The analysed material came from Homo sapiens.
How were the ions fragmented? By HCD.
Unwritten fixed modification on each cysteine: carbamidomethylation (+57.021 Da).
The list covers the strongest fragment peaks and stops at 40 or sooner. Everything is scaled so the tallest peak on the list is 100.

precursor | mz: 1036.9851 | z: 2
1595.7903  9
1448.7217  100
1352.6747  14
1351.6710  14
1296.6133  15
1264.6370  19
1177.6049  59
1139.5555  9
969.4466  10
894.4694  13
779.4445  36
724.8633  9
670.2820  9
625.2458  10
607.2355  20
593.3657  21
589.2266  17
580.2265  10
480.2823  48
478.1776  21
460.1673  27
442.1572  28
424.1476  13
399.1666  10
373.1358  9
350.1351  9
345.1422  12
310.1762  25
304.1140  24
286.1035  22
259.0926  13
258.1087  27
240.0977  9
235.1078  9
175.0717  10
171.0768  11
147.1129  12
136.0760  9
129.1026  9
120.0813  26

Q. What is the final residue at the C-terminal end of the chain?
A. Lysine, i.e. K.

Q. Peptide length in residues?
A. Residue count: 18.

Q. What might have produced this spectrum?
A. SSTSDFPSSPWDWIGLYK 99%

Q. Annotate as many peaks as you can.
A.
immonium F 120.0813
y1-H2O 129.1026
immonium Y 136.0760
y1 147.1129
b2 175.0717
b3-H2O 258.1087
TSD-H2O internal 286.1035
TSD internal 304.1140
y2 310.1762
b4-H2O 345.1422
SDF internal 350.1351
PWD internal 399.1666
b5-H2O 460.1673
b5 478.1776
y4 480.2823
y5 593.3657
b6-H2O 607.2355
b6 625.2458
PSSPWD internal 670.2820
y12^2 724.8633
y6 779.4445
y7 894.4694
y9 1177.6049
y10 1264.6370
y11 1351.6710
y11+i 1352.6747
y12 1448.7217
y13 1595.7903

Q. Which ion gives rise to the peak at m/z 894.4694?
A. m/z 894.4694 is due to y7, that is, the last 7 residues (DWIGLYK), charge 1+.

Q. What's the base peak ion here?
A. m/z 1448.7217 is y12: the last 12 residues (PSSPWDWIGLYK), charge 1+.

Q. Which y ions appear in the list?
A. y1, y2, y4, y5, y6, y7, y9, y10, y11, y12 and y13.